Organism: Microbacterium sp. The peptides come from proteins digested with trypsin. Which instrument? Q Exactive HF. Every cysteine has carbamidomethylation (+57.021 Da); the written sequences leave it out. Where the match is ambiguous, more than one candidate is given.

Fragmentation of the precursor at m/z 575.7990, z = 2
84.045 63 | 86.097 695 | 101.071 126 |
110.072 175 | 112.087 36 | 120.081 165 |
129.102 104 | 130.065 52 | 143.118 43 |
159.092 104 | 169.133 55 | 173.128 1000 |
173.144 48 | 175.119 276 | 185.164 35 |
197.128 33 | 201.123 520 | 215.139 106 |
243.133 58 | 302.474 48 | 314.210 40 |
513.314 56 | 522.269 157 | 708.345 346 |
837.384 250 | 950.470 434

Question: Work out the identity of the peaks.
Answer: 175.12: y1, 522.27: y4, 708.35: y5, 837.38: y6, 950.47: y7, 201.12: b2, 314.21: b3, 173.13: a2, 215.14: int. LE-CO, 243.13: int. LE, 84.05: immonium E-H2O, 86.10: immonium L/I, 112.09: immonium R-NH3, 120.08: immonium F, 159.09: immonium W

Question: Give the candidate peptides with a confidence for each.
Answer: TVLEWAFER 99%

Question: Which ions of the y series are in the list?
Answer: y1, y4, y5, y6 and y7.